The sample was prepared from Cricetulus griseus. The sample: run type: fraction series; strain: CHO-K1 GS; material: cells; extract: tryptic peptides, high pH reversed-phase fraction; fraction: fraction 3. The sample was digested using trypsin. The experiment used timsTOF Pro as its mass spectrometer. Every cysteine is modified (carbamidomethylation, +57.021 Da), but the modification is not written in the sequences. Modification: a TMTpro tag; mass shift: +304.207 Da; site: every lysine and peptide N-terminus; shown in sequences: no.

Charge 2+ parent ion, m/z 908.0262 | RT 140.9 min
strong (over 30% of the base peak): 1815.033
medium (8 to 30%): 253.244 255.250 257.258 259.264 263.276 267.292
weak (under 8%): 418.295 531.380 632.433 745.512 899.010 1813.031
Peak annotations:
ion	m/z
prec+	1815.033
b2+	531.380
b3+	632.433
prec-H2O++	899.010
b1+	418.295
b4+	745.512
Suggested sequence: LITLEEEMTK, strong, 90%
PTMs: only the fixed ones | Chemical formula: C68[13C]14H141N13[15N]4O25S | Cleavages seen: 4 of 9 | Residues whose order the peaks leave open: E5-K10